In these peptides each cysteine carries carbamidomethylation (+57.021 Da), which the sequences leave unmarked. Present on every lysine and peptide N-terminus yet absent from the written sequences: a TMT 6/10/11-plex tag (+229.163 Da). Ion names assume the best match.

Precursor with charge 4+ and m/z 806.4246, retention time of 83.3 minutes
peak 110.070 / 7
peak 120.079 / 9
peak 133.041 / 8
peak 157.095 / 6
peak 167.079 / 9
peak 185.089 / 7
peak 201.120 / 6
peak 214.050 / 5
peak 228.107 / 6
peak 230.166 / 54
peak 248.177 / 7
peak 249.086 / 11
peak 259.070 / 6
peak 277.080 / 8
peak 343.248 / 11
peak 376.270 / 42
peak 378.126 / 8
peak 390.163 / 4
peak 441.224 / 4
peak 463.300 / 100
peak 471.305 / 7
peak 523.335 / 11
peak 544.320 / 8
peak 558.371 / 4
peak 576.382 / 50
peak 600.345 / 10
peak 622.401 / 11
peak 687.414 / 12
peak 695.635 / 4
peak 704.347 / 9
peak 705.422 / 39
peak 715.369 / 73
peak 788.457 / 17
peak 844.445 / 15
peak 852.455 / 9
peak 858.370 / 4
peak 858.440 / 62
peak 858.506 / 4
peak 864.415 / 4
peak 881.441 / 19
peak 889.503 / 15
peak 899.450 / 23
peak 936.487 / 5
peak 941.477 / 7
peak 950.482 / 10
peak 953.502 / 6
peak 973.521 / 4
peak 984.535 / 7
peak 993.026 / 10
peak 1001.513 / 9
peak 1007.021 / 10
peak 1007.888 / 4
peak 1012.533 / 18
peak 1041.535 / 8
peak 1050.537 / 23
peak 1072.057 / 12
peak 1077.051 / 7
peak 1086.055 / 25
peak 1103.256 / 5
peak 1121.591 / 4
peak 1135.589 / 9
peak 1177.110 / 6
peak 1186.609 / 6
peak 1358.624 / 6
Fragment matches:
m/z 376.270: y1
m/z 463.300: y2
m/z 576.382: y3
m/z 705.422: y4
m/z 852.455: y5
m/z 953.502: y6
m/z 343.248: b1
m/z 471.305: b2
m/z 600.345: b3
m/z 715.369: b4
m/z 899.450: b6
m/z 1012.533: b7
m/z 1358.624: b10
m/z 858.440: b11^2
m/z 950.482: b13^2
m/z 1007.021: b14^2
m/z 1050.537: b15^2
m/z 1086.055: b16^2
m/z 1135.589: b17^2
m/z 558.371: y3-H2O
m/z 687.414: y4-H2O
m/z 788.457: y5-CH4SO
m/z 889.503: y6-CH4SO
m/z 881.441: b6-H2O
m/z 941.477: b13-H2O^2
m/z 1041.535: b15-H2O^2
m/z 1077.051: b16-H2O^2
m/z 1177.110: b18-H2O^2
m/z 984.535: a7
m/z 157.095: int PS-CO
m/z 167.079: int PS-H2O
m/z 185.089: int PS
m/z 201.120: int SL
m/z 249.086: int TM[Oxidation]
m/z 259.070: int M[Oxidation]E-H2O
m/z 277.080: int M[Oxidation]E
m/z 378.126: int TM[Oxidation]E
m/z 390.163: int M[Oxidation]EL
m/z 544.320: int GEK
m/z 704.347: int CGEK
m/z 133.041: imm(C(cam))
m/z 230.166: tag ion
Proposed sequence: IQEDPSLCGEKPSISAVTM[Oxidation]ELSK (prob. 99%)
Modified residues: oxidation on M19
Precursor mass error: -13.6 ppm
Share of listed intensity explained: 84%
Bonds covered: 18 of 22
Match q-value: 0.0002
Source protein: COMM domain-containing protein 9 (Commd9, Q8K2Q0)
Measured neutral mass: 3221.669 Da
Residues the ladder does not order: P5-S6, C8-E10, P12-S13

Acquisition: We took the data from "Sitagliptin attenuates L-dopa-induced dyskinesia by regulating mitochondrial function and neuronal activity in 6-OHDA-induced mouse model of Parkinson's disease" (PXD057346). The sample comes from Mus musculus. Experimental condition: run type: fraction series; material: striatum; mixed conditions: vehicle + L-dopa and sitagliptin + L-dopa; fraction: fraction 03. Digestion protease: trypsin. Fragmentation by HCD; spectra measured on Orbitrap Exploris 240.